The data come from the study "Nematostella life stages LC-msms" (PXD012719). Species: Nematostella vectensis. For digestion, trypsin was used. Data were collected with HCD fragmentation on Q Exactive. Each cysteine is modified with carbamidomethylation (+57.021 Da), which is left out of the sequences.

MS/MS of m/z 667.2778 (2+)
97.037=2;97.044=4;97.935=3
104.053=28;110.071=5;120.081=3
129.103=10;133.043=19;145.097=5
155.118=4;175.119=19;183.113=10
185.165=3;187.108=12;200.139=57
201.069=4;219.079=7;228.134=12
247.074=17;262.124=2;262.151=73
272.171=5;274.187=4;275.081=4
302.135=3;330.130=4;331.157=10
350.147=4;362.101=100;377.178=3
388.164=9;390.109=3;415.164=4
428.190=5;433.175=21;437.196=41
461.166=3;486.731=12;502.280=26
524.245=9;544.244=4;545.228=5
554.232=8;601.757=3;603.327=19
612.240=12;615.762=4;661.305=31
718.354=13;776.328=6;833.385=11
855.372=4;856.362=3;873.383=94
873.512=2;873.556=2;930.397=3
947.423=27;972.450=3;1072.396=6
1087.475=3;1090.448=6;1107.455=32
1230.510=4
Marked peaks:
362.101  b3+
873.383  y7+
262.151  y2+
437.196  y7++
661.305  y5+
104.053  M immonium
433.175  a4+
175.119  y1+
247.074  b2+
486.731  y8++
612.240  internal PDHFD
331.157  y5++
524.245  y4+
219.079  a2+
1072.396  b9+
776.328  y6+
110.071  H immonium
428.190  y7-H2O++
544.244  y9++
350.147  internal PDH
330.130  internal DDV
855.372  y7-H2O+
1087.475  y9+
856.362  y7-NH3+
972.450  y8+
377.178  y3+
601.757  y10++
120.081  F immonium
461.166  b4+
Possible sequences:
* MDDVPDHFDSR - 99%
Modified residues: none | Chemical formula: C55H80N16O21S | Precursor mass error: +0.4 ppm | Intensity explained: 61% | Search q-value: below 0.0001 | Source protein: Peptidase C1A papain C-terminal domain-containing protein (NEMVEDRAFT_v1g191860, A7SNX0)
Probable second peptide in the scan: NLCNDDTPMVR, charge 2, m/z 667.79; its peaks: b2+ 228.134, y2+ 274.187, b3+ 388.164, y4+ 502.280, y5+ 603.327, y6+ 718.354, y7+ 833.385, y8+ 947.423, y9+ 1107.455